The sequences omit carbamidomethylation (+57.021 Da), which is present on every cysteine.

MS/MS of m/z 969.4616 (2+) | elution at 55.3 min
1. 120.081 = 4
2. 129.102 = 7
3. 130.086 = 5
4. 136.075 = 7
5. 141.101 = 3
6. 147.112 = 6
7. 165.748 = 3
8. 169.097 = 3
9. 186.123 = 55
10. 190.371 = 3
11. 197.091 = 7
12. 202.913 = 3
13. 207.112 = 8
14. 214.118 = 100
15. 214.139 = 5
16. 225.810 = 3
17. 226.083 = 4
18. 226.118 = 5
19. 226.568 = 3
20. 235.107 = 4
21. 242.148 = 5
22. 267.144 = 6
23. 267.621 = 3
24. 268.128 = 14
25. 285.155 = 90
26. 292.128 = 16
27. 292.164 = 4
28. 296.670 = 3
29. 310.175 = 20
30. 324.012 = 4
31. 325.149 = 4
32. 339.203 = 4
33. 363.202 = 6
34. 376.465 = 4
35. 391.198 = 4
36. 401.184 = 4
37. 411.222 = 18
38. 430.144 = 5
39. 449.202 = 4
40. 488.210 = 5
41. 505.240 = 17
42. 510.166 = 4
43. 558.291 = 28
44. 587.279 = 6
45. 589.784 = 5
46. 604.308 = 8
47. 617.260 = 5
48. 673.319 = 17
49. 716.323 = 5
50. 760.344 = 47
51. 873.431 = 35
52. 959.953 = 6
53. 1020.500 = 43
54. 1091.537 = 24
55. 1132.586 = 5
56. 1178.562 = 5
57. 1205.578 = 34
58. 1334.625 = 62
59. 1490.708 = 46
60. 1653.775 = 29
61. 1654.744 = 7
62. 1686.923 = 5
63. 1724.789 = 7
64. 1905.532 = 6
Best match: NVAYGVENAFLSDFTYK
Confidence: 99%
Alternatives: nothing close
Molecular formula: C90H128N20O28
Monoisotopic mass: 1936.9207 Da
Mass error: -6.2 ppm
Intensity explained: 86%
Backbone bonds with an ion: 15 of 16
Organism: Homo sapiens
Measured neutral mass: 1936.909 Da
Peak annotations: y1 147.112 | y2 310.175 | y3 411.222 | y4 558.291 | y5 673.319 | y6 760.344 | y7 873.431 | y8 1020.500 | y9 1091.537 | y10 1205.578 | y11 1334.625 | y13 1490.708 | y14 1653.775 | b2 214.118 | b3 285.155 | b5 505.240 | b6 604.308 | y1-H2O 129.102 | y1-NH3 130.086 | y2-H2O 292.164 | b2-NH3 197.091 | b3-H2O 267.144 | b3-NH3 268.128 | b5-NH3 488.210 | b6-NH3 587.279 | b7-NH3 716.323 | a2 186.123 | internal-AY-CO 207.112 | internal-AY 235.107 | internal-AYG 292.128 | internal-VAYG 391.198 | internal-YGVE 449.202 | F immonium 120.081 | Y immonium 136.075

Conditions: This sample is of Homo sapiens origin. How were the ions fragmented? By HCD.